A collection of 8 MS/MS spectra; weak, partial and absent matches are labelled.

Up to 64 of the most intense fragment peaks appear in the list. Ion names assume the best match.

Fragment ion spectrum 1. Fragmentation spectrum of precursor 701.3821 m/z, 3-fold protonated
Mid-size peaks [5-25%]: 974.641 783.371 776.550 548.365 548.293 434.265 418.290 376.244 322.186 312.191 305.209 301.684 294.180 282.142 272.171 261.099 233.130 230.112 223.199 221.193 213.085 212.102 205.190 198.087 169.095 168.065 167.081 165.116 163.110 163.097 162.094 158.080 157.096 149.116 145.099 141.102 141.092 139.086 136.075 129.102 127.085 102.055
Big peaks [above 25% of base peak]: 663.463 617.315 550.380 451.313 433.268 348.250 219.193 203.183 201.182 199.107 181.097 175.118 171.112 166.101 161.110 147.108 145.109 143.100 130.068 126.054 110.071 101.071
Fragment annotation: 451.313 -> y1 +K[iTRAQ8plex], 550.380 -> y2 +V, 663.463 -> y3 +I, 776.550 -> y4 +I, 974.641 -> y6 +PT, 433.268 -> b1 +[iTRAQ8plex]-Q, 548.293 -> b2 +D, 617.315 -> b3-H3PO4, 101.071 -> Imm-Q, 305.209 -> intact tag
Sequences that fit:
- [iTRAQ8plex]-QDS[Phospho]PSQTPTIIVK[iTRAQ8plex]: strong
- [iTRAQ8plex]-QDSPSQT[Phospho]PTIIVK[iTRAQ8plex]: very weak
PTMs: an iTRAQ 8-plex tag on the N-terminus, phosphorylation on S3 and an iTRAQ 8-plex tag on K13
Precursor mass error: -1.8 ppm
Precursor neutral mass: 2101.124 Da
Residues whose order the peaks leave open: S3-T7, P8-T9

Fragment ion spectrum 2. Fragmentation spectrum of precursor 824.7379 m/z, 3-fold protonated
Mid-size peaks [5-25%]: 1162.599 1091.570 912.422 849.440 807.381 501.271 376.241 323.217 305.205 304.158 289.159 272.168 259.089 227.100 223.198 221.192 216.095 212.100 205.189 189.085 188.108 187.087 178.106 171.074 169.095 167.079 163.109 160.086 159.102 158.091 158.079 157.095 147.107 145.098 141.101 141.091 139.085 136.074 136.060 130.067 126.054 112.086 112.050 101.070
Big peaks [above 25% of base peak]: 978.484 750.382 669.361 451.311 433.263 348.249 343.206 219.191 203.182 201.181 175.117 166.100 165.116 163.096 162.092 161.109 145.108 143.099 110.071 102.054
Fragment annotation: 175.117 -> y1 +R, 343.206 -> y3 +PA, 501.271 -> y5 +GT, 669.361 -> y7 +PA, 433.263 -> b1 +[iTRAQ8plex]-Q, 750.382 -> b4 +STE, 849.440 -> b5 +V, 978.484 -> b6 +E, 1091.570 -> b7 +L, 1162.599 -> b8 +A, 158.091 -> y1-NH3, 912.422 -> y10-H3PO4, 101.070 -> Imm-Q, 102.054 -> Imm-E, 112.086 -> Imm-R-NH3, 305.205 -> intact tag
Sequences that fit:
- [iTRAQ8plex]-QSTEVELAAQTSSS[Phospho]PAGTPAR: weak
- [iTRAQ8plex]-QSTEVELAAQTSS[Phospho]SPAGTPAR: very weak
- [iTRAQ8plex]-QSTEVELAAQTS[Phospho]SSPAGTPAR: very weak
Precursor neutral mass: 2471.192 Da

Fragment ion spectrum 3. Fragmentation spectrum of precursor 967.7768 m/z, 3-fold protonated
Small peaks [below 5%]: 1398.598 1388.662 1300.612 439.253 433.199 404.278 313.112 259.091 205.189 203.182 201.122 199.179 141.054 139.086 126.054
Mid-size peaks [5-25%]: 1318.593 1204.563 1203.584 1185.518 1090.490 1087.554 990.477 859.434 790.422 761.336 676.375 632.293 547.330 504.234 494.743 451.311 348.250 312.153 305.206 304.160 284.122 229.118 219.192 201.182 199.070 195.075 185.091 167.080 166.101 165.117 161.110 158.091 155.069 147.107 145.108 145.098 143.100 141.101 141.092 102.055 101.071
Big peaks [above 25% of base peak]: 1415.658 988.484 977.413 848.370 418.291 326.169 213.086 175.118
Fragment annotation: 175.118 -> y1 +R, 304.160 -> y2 +E, 433.199 -> y3 +E, 504.234 -> y4 +A, 632.293 -> y5 +Q, 761.336 -> y6 +E, 848.370 -> y7 +S, 977.413 -> y8 +E, 1090.490 -> y9 +I, 1203.584 -> y10 +L, 1318.593 -> y11 +D, 1415.658 -> y12 +P, 418.291 -> b1 +[iTRAQ8plex]-I, 547.330 -> b2 +E, 676.375 -> b3 +E, 790.422 -> b4 +N, 1185.518 -> b7 +S[Phospho]EV, 158.091 -> y1-NH3, 1300.612 -> y11-H2O, 859.434 -> b5-H3PO4, 988.484 -> b6-H3PO4, 1087.554 -> b7-H3PO4, 1398.598 -> b9-NH3, 1388.662 -> b10-H3PO4, 185.091 -> internal PD-CO, 201.122 -> internal EV-CO, 213.086 -> internal PD, 229.118 -> internal EV, 259.091 -> internal EE, 284.122 -> internal APD, 326.169 -> internal PDL, 439.253 -> internal PDLI, 101.071 -> Imm-Q, 102.055 -> Imm-E
Sequences that fit:
- [iTRAQ8plex]-IEENS[Phospho]EVETAPDLIESEQAEER: very strong
PTMs: an iTRAQ 8-plex tag on the N-terminus and phosphorylation on S5
Precursor mass error: -1.1 ppm
Precursor neutral mass: 2900.309 Da
Residues whose order the peaks leave open: S5-V7, E8-A10

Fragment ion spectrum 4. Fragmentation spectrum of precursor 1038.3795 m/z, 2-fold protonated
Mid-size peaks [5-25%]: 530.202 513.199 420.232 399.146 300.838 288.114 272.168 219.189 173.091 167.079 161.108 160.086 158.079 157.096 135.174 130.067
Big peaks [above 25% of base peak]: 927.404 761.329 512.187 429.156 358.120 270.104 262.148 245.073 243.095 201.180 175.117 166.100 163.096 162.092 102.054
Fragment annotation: 175.117 -> y1 +R, 262.148 -> y2 +S, 761.329 -> y7, 513.199 -> y9(2+) +PS[Phospho], 243.095 -> b2 +[Acetyl]-AE, 358.120 -> b3 +D, 429.156 -> b4 +A, 530.202 -> b5 +T, 927.404 -> y9-H3PO4, 512.187 -> b5-H2O, 173.091 -> internal AT, 245.073 -> internal ED, 270.104 -> internal DAT-H2O, 288.114 -> internal DAT, 102.054 -> Imm-E
Sequences that fit:
- [Acetyl]-AEDATMETC[Carbamidomethyl]PS[Phospho]PETGDSR: strong
PTMs: acetylation on the N-terminus, carbamidomethylation on C9 and phosphorylation on S11
Precursor mass error: -2.5 ppm
Precursor neutral mass: 2074.744 Da
Residues whose order the peaks leave open: A1-E2, M6-C9, P10-S11, P12-D16

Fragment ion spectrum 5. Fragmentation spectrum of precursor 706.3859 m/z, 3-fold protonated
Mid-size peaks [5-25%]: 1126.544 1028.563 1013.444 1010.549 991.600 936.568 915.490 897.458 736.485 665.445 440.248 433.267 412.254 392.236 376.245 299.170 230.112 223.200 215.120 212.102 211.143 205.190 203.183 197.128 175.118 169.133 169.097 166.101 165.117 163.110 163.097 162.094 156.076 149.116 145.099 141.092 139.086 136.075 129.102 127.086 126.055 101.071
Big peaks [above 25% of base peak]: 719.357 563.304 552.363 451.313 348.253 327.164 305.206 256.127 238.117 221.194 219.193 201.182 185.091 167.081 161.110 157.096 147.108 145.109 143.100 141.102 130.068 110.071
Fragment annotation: 451.313 -> y1 +K[iTRAQ8plex], 552.363 -> y2 +T, 665.445 -> y3 +L, 736.485 -> y4 +A, 991.600 -> y7 +PSA, 392.236 -> b1 +[iTRAQ8plex]-S, 563.304 -> b3 +GN, 1013.444 -> b7, 1126.544 -> b8 +L, 719.357 -> b5-H3PO4, 915.490 -> b7-H3PO4, 1028.563 -> b8-H3PO4, 212.102 -> internal SAA-H2O, 230.112 -> internal SAA, 238.117 -> internal PSA-H2O, 256.127 -> internal PSA, 327.164 -> internal PSAA, 440.248 -> internal PSAAL
Sequences that fit:
- [iTRAQ8plex]-SGNSS[Phospho]PVLPSAALTK[iTRAQ8plex]: moderate
- [iTRAQ8plex]-SGNS[Phospho]SPVLPSAALTK[iTRAQ8plex]: very weak
Precursor neutral mass: 2116.136 Da

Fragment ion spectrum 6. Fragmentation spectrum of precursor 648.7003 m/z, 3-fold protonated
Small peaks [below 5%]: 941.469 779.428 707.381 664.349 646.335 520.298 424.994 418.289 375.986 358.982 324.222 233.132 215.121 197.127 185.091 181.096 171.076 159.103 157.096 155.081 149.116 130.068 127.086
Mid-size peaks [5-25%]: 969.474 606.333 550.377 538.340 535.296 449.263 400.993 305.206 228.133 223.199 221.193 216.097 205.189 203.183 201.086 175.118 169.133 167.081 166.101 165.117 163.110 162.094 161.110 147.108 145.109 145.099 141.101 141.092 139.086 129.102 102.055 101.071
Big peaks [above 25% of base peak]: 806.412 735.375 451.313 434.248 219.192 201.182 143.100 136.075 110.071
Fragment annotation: 451.313 -> y1 +K[iTRAQ8plex], 550.377 -> y2 +V, 324.222 -> y3(2+) +P, 434.248 -> b1 +[iTRAQ8plex]-E, 535.296 -> b2 +T, 606.333 -> b3 +A, 735.375 -> b4 +E, 806.412 -> b5 +A, 969.474 -> b6 +Y, 707.381 -> a4, 102.055 -> Imm-E, 136.075 -> Imm-Y
Sequences that fit:
- [iTRAQ8plex]-ETAEAYLNTPVK[iTRAQ8plex]: very strong
PTMs: an iTRAQ 8-plex tag on the N-terminus and an iTRAQ 8-plex tag on K12
Precursor mass error: -1.8 ppm
Precursor neutral mass: 1943.079 Da
Residues whose order the peaks leave open: L7-T9

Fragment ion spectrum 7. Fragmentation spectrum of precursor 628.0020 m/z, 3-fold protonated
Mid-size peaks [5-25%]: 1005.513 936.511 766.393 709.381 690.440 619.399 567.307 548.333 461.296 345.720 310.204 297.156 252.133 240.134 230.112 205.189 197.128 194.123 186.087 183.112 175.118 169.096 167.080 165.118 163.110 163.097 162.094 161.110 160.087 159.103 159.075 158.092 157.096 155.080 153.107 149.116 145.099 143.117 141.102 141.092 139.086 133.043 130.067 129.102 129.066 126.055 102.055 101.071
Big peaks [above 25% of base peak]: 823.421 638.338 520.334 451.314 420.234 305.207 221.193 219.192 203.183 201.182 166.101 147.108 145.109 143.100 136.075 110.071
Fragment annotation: 451.314 -> y1 +K[iTRAQ8plex], 420.234 -> b1 +[iTRAQ8plex]-D, 567.307 -> b2 +F, 638.338 -> b3 +A, 709.381 -> b4 +A, 766.393 -> b5 +G, 823.421 -> b6 +G, 936.511 -> b7 +I, 520.334 -> y2-H3PO4, 619.399 -> y3-H3PO4, 310.204 -> y3-H3PO4(2+), 690.440 -> y4-H3PO4, 345.720 -> y4-H3PO4(2+), 1005.513 -> b8-H2O, 186.087 -> internal AGG, 230.112 -> internal SAA
Sequences that fit:
- [iTRAQ8plex]-DFAAGGISAAVS[Phospho]K[iTRAQ8plex]: very strong
PTMs: an iTRAQ 8-plex tag on the N-terminus, phosphorylation on S12 and an iTRAQ 8-plex tag on K13
Precursor mass error: -0.9 ppm
Precursor neutral mass: 1880.984 Da
Residues whose order the peaks leave open: S8-S12

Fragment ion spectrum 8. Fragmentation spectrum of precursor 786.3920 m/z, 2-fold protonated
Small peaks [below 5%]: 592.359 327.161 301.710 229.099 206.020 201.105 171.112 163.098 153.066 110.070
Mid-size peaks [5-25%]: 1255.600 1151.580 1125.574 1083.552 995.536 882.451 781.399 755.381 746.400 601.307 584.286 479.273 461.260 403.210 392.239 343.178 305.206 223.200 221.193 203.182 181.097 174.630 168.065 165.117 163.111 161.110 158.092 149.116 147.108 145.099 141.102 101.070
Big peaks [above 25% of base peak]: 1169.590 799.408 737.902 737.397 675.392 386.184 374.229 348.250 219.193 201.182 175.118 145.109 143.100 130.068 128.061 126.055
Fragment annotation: 175.118 -> y1 +R, 403.210 -> y3 +PM, 601.307 -> y5 +PT, 799.408 -> y7 +PT, 392.239 -> b1 +[iTRAQ8plex]-S, 479.273 -> b2 +S, 592.359 -> b3 +L, 158.092 -> y1-NH3, 386.184 -> y3-NH3, 584.286 -> y5-NH3, 781.399 -> y7-H2O, 882.451 -> y8-H3PO4, 995.536 -> y9-H3PO4, 461.260 -> b2-H2O, 675.392 -> b4-H3PO4, 737.397 -> precursor-H3PO4(2+), 737.902 -> precursor-H3PO4(2+) isotope
Sequences that fit:
- [iTRAQ8plex]-SSLT[Phospho]PTPTPMR: very strong
PTMs: an iTRAQ 8-plex tag on the N-terminus and phosphorylation on T4
Precursor mass error: -2.4 ppm
Precursor neutral mass: 1570.769 Da
Residues whose order the peaks leave open: P5-T6, P7-T8, P9-M10

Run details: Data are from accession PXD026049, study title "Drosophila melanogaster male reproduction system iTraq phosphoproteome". Biological source: Drosophila melanogaster. The study asks how Wolbachia (wMel) infection changes the phosphoproteome of the male reproductive system of Drosophila melanogaster, in relation to spermatogenesis. Male reproductive systems from Wolbachia-infected flies and uninfected (Wolbachia-free) flies were compared in three biological replicates each using iTRAQ labelling and phosphopeptide enrichment. Sample conditions: material: male reproductive system (testis, accessory gland, ejaculatory duct, ejaculatory bulb); extract: TiO2 phosphopeptide enrichment; mixed conditions: Wolbachia wMel-infected and uninfected males, 3 replicates each. The proteins had been digested by trypsin. Acquisition: HCD on Q Exactive HF.